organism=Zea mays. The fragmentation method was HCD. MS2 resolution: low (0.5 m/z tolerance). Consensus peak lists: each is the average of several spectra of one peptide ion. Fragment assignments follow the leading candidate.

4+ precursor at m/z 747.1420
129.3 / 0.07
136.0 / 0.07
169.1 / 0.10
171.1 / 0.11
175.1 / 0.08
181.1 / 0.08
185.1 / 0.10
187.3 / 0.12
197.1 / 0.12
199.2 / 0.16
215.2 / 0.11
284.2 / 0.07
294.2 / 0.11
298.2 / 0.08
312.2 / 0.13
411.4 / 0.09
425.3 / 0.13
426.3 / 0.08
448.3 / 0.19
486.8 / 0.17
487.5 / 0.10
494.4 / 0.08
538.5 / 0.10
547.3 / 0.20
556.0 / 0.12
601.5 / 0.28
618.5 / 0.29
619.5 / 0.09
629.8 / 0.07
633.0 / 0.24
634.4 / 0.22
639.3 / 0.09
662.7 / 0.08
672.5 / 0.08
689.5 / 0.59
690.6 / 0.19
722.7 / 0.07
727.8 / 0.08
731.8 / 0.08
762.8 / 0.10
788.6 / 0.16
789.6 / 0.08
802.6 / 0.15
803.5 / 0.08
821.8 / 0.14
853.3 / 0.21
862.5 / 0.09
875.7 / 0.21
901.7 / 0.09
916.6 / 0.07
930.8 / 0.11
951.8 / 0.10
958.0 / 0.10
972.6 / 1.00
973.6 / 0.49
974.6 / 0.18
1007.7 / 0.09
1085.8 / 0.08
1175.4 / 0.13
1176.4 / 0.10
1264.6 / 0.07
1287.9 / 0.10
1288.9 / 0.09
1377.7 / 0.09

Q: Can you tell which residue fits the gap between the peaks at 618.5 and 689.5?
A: The observed gap, 71.0, agrees with the residue mass of alanine (A), 71.0.

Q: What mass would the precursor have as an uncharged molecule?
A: The m/z less the proton mass (1.00728), all multiplied by 4, is 2984.539 Da.

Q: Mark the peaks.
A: 169.1 = a2, 175.1 = y1, 197.1 = b2, 298.2 = b3, 411.4 = b4, 448.3 = y4, 486.8 = y10 2+, 547.3 = y5, 618.5 = y6, 619.5 = y6 isotope, 689.5 = y7, 690.6 = y7 isotope, 788.6 = y8, 789.6 = y8 isotope, 821.8 = y25 3+, 875.7 = y9, 930.8 = y19 2+ or y28 3+, 972.6 = y10, 973.6 = y10 isotope, 1007.7 = b20 2+, 1085.8 = y11, 1175.4 = y24 2+, 1287.9 = y13, 1288.9 = y13 isotope

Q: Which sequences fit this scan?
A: VPTIILGMDVSHGSPGHSDIPSVAAVVSSR (very high, 99%)

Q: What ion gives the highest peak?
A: The signal at m/z 972.6 corresponds to y10, namely the last 10 residues (PSVAAVVSSR), charge 1+.